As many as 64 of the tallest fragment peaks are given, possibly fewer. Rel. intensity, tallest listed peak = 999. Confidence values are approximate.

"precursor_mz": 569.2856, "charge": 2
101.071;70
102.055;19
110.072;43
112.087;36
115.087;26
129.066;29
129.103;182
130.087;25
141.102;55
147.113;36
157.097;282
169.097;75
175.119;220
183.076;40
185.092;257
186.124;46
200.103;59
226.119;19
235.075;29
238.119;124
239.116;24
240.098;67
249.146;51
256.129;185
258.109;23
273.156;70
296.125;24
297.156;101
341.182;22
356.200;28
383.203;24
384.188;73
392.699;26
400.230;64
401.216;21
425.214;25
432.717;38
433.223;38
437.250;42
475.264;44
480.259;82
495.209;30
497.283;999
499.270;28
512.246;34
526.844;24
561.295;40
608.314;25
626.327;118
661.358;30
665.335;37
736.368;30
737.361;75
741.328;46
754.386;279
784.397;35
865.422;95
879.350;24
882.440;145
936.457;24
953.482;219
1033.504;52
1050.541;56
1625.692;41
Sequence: SPAQQEPPQR [0.99]
Modified residues: none; Formula: C47H76N16O17; Monoisotopic mass: 1136.5574 Da; Error: -0.7 ppm; Bonds covered: 8 of 9; Species: Homo sapiens; Order not fixed by the main ion series: P8-Q9
Ion assignments:
101.071 immonium Q
102.055 immonium E
112.087 immonium R-17
141.102 int(PA-28)
157.097 a2
169.097 int(PA)
175.119 y1
185.092 b2
200.103 int(AQ)
226.119 int(PQ)
238.119 b3-18
240.098 int(QE-18)
256.129 b3
258.109 int(QE)
297.156 int(PAQ)
383.203 y3-17
384.188 b4
400.230 y3
425.214 int(PAQQ)
432.717 y7-18^2+
480.259 y4-17
497.283 y4
512.246 b5
608.314 y5-18
626.327 y5
736.368 y6-18
737.361 y6-17
754.386 y6
865.422 y7-17
882.440 y7
936.457 y8-17
953.482 y8
1033.504 y9-17
1050.541 y9

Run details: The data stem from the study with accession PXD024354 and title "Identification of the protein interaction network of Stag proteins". The sample under study is from Homo sapiens. Sample details: strain: HCT116 RAD21-mAID-mClover OsTIR1; material: chromatin-bound protein immunoprecipitate. The protease used was trypsin. Acquired on Q Exactive. Fragment peaks have been charge-reduced to 1+ wherever their charge could be determined.